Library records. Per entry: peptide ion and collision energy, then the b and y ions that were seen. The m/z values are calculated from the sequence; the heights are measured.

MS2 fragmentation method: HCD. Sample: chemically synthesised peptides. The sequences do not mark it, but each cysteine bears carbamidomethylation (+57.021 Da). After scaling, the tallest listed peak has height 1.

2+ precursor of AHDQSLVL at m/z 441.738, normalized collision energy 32
132.1019,0.900 [y1] 209.1033,0.420 [b2] 231.1703,0.360 [y2] 270.1141,0.070 [b5^2] 324.1302,0.310 [b3] 452.1888,0.300 [b4] 539.2208,0.980 [b5] 652.3049,1.000 [b6]
751.3734,0.210 [b7]

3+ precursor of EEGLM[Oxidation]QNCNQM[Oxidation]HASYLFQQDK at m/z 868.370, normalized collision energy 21
259.0925,0.091 [b2] 316.1139,0.091 [b3] 429.1980,0.091 [b4] 518.2569,0.091 [y4] 576.2334,0.091 [b5] 618.8040,0.091 [y10^2] 665.3253,0.182 [y5] 692.3217,0.182 [y11^2]
704.2920,0.091 [b6] 756.3510,0.091 [y12^2] 778.4094,0.182 [y6] 813.3725,0.364 [y13^2] 893.3878,0.636 [y14^2] 941.4727,0.091 [y7] 950.4092,0.909 [y15^2] 1014.4385,1.000 [y16^2]
1028.5048,0.182 [y8] 1087.9563,0.818 [y17^2] 1173.0090,0.273 [y19^2]

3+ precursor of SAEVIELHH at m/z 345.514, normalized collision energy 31
156.0768,1.000 [y1] 159.0764,0.400 [b2] 203.6135,0.030 [y3^2] 268.1348,0.020 [y4^2] 288.1190,0.370 [b3] 293.1357,0.290 [y2] 324.6768,0.060 [y5^2] 374.2110,0.020 [y6^2]
387.1874,0.090 [b4] 406.2197,0.190 [y3] 535.2623,0.360 [y4] 648.3464,0.280 [y5] 747.4148,0.060 [y6]

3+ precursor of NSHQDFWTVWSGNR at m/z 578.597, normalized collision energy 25
175.1190,0.010 [y1] 310.1510,0.140 [y5^2] 346.1833,0.190 [y3] 359.6852,0.040 [y6^2] 410.2090,0.010 [y7^2] 433.2154,0.450 [y4] 458.1908,0.060 [b7^2] 467.1997,0.010 [b4]
508.7147,0.110 [b8^2] 558.2489,0.020 [b9^2] 582.2267,0.040 [b5] 619.2947,1.000 [y5] 651.2885,0.020 [b10^2] 694.8046,0.010 [b11^2] 718.3631,0.210 [y6] 729.2951,0.150 [b6]
819.4108,0.140 [y7] 915.3744,0.080 [b7] 1005.4901,0.010 [y8] 1016.4221,0.100 [b8] 1115.4905,0.080 [b9]

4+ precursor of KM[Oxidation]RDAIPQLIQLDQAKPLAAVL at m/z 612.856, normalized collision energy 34
132.1019,1.000 [y1] 231.1703,0.230 [y2] 366.1971,0.110 [b6^2] 414.7234,0.030 [b7^2] 478.7527,0.320 [b8^2] 535.2948,0.650 [b9^2] 547.2657,0.020 [b4] 591.8368,0.340 [b10^2]
618.3028,0.020 [b5] 655.0313,0.020 [b17^3] 655.8661,0.280 [b11^2] 692.7260,0.040 [b18^3] 712.4081,0.100 [b12^2] 716.4050,0.060 [b19^3] 731.3868,0.280 [b6] 740.0840,0.050 [b20^3]
769.9216,0.080 [b13^2] 833.9509,0.050 [b14^2] 869.4694,0.110 [b15^2] 933.5169,0.050 [b16^2] 956.4982,0.030 [b8] 1038.5853,0.020 [b18^2] 1069.5823,0.050 [b9] 1074.1039,0.020 [b19^2]
1109.6224,0.060 [b20^2] 1182.6664,0.030 [b10]